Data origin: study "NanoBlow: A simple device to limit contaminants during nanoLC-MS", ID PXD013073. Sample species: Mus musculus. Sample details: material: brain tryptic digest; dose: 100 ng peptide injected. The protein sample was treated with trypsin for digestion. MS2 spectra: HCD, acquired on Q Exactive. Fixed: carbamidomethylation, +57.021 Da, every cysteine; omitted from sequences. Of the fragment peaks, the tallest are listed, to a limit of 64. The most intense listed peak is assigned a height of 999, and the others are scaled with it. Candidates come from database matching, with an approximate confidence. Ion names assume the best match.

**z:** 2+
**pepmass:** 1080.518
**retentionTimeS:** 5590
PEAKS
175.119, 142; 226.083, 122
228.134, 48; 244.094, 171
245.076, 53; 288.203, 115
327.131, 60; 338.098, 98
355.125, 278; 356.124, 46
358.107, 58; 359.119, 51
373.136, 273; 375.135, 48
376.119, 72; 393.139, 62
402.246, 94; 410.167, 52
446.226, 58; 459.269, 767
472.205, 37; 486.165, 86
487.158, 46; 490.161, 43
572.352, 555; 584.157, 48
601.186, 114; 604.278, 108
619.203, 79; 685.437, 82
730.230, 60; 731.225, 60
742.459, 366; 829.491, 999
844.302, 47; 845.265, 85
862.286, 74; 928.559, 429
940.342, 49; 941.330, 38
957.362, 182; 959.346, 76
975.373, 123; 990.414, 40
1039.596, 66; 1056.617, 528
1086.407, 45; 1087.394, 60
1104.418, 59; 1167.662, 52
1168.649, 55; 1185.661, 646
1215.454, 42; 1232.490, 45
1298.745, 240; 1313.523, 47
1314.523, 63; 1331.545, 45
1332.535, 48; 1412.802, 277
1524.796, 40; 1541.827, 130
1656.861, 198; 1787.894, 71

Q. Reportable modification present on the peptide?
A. No modifications to list.

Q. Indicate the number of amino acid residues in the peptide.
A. It contains 19 residues.

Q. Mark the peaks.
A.
175.119 y1
226.083 b2-18
228.134 NL internal
244.094 b2
245.076 DE internal
288.203 y2
355.125 b3-18
358.107 EMD-18 internal
359.119 DEN internal
373.136 b3
375.135 NEM internal
376.119 EMD internal
402.246 y3
459.269 y4
472.205 DENL internal
486.165 b4-18
490.161 NEMD internal
572.352 y5
619.203 b5
685.437 y6
730.230 b6-18
731.225 b6-17
742.459 y7
829.491 y8
845.265 b7-17
862.286 b7
928.559 y9
957.362 b8-18
975.373 b8
1039.596 y10-17
1056.617 y10
1086.407 b9-18
1087.394 b9-17
1104.418 b9
1185.661 y11
1215.454 b10-17
1298.745 y12
1313.523 b11-18
1314.523 b11-17
1331.545 b11
1524.796 y14-17
1541.827 y14
1656.861 y15
1787.894 y16

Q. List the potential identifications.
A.
1) ENEMDENLEQVSGIIGNLR (confident, 99%)

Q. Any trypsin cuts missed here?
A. No missed cleavages.

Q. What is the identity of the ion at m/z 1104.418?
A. The ion at m/z 1104.418 is b9, corresponding to the first 9 residues (ENEMDENLE), charge 1+.

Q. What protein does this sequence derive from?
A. Synaptosomal-associated protein 25 (Snap25, P60879), residues 143 to 161.